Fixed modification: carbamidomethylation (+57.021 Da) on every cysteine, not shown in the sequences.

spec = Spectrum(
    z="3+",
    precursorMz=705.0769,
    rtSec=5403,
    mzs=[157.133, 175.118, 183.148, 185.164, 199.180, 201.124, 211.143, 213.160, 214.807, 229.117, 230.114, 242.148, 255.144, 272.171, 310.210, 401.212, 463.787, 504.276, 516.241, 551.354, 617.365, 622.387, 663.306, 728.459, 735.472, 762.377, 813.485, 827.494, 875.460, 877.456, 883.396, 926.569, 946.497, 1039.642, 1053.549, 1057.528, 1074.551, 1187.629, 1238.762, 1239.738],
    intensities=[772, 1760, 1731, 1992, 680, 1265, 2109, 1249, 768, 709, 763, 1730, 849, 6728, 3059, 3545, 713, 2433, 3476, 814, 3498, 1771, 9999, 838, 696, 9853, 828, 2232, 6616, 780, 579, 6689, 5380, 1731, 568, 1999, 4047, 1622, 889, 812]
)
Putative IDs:
- LKDFIPLVIQALVFDEPR | 99%
Mods: none
Explained intensity: 90%
Bond coverage: 13 of 17
Protein: Tubulin-specific chaperone D (A0A7M7Q0G9)
Precursor neutral mass: 2112.209 Da
Order taken from the database: L1-F4, P6-L7
Identified fragments: {"175.118": "y(1) +R", "272.171": "y(2) +P", "401.212": "y(3) +E", "516.241": "y(4) +D", "663.306": "y(5) +F", "762.377": "y(6) +V", "875.460": "y(7) +L", "946.497": "y(8) +A", "1074.551": "y(9) +Q", "1187.629": "y(10) +I", "504.276": "b(4)", "617.365": "b(5) +I", "827.494": "b(7) +PL", "926.569": "b(8) +V", "463.787": "b(8)^2", "1039.642": "b(9) +I", "1238.762": "b(11) +QA", "255.144": "y(2)-NH3", "1057.528": "y(9)-NH3", "183.148": "internal-IP-CO", "185.164": "internal-LV-CO", "211.143": "internal-IP", "213.160": "internal-LV", "242.148": "internal-IQ", "310.210": "internal-PLV", "551.354": "internal-PLVIQ", "622.387": "internal-PLVIQA"}

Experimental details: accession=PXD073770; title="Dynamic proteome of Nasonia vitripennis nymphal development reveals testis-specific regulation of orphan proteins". organism=Nasonia vitripennis. The proteins had been digested by trypsin. Instrument = Q Exactive HF.